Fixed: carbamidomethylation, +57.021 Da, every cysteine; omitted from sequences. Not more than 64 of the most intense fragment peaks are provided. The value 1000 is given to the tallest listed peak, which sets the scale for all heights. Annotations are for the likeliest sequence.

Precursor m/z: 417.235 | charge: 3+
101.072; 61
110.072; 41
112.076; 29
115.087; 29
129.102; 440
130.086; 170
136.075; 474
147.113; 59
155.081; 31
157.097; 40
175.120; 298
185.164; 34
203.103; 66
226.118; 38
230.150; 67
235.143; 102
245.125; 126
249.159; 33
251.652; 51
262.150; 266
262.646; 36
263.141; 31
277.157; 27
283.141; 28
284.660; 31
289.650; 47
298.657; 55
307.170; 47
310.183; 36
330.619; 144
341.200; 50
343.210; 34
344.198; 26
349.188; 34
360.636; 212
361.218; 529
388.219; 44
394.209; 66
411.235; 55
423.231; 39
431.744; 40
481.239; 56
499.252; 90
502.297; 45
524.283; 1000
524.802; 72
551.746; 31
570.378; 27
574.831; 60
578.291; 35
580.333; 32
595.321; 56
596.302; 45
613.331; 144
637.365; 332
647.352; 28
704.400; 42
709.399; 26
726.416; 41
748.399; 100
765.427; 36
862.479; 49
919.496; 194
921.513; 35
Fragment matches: 175.120 (y1+), 262.150 (y2+), 361.218 (y3+), 524.283 (y4+), 262.646 (y4++), 637.365 (y5+), 765.427 (y6+), 862.479 (y7+), 431.744 (y7++), 919.496 (y8+), 574.831 (y10++), 203.103 (b2+), 388.219 (b4+), 613.331 (b6+), 307.170 (b6++), 726.416 (b7+), 245.125 (y2-NH3+), 343.210 (y3-H2O+), 344.198 (y3-NH3+), 310.183 (y5-H2O++), 748.399 (y6-NH3+), 423.231 (y7-NH3++), 157.097 (b3-H2O++), 595.321 (b6-H2O+), 596.302 (b6-NH3+), 298.657 (b6-NH3++), 709.399 (b7-NH3+), 411.235 (precursor-H2O+++), 155.081 (int GP), 226.118 (int PQ), 230.150 (int TK), 235.143 (int YV-CO), 249.159 (int IY-CO), 263.141 (int YV), 277.157 (int IY), 283.141 (int GPQ), 101.072 (imm(Q)), 136.075 (imm(Y))
Hits: {"TTKGPQIYVSR": "firm, 99%"}
PTMs: none
Theoretical neutral mass: 1248.6826 Da
Explained intensity: 71%
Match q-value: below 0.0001
Organism: Bacillus atrophaeus
Observed mass: 1248.683 Da

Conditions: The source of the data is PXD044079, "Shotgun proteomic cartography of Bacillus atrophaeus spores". The sample was prepared from Bacillus atrophaeus ATCC 9372. Recorded for this sample: strain: ATCC 9372; material: spores; extract: SDS-PAGE single band, trypsin digest. Peptides were generated by digestion with trypsin. Acquisition instrument: Q Exactive HF.